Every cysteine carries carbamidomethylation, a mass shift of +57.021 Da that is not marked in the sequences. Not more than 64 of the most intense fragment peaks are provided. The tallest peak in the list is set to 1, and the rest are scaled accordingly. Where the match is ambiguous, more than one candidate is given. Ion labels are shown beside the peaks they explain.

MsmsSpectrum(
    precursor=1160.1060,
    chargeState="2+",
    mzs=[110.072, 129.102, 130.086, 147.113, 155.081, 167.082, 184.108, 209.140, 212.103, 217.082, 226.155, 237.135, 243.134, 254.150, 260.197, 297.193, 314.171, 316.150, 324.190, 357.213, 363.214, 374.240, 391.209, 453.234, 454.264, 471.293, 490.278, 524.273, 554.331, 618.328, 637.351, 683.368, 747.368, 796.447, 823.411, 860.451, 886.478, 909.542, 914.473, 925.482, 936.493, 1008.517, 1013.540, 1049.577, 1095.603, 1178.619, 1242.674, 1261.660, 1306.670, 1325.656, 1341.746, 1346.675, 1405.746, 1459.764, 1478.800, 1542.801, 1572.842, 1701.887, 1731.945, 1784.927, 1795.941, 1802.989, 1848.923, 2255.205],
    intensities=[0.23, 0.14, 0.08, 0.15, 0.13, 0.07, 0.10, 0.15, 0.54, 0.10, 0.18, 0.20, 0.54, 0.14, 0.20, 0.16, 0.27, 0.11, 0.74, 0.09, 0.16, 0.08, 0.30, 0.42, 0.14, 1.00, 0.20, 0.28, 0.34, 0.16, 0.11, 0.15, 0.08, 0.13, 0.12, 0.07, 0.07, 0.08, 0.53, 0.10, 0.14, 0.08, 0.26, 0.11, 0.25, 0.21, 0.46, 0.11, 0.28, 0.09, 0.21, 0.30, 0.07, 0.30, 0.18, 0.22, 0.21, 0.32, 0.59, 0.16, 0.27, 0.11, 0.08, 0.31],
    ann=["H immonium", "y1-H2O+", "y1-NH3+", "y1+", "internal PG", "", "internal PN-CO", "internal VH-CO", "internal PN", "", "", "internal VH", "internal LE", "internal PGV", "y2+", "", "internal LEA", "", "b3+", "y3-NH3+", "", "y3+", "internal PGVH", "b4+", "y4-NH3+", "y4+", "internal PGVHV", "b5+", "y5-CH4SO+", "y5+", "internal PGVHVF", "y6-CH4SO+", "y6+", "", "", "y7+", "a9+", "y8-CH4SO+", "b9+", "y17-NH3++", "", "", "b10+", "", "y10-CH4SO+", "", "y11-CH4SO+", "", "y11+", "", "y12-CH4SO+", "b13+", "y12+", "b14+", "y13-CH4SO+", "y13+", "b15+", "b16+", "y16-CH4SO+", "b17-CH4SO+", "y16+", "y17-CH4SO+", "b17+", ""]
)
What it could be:
1. (-17.03)-QVLEAPGVHVFGELLEM(+15.99)PNIK, probability 99%
Calculated monoisotopic mass: 2318.1981 Da; Error: -0.3 ppm; Explained intensity: 85%; Bond coverage: 14 of 20; Neutral mass: 2318.197 Da

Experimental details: The study covers Spodoptera frugiperda and Trichoplusia ni. Conditions of this sample: strain: Sf21; material: cells; extract: tryptic peptides, high pH reversed-phase prefractionated; method: MaxQuant Andromeda peak list, HCD FTMS. Protease used: trypsin. The peak lists were processed by MaxQuant, which moves fragments of known charge to their 1+ m/z.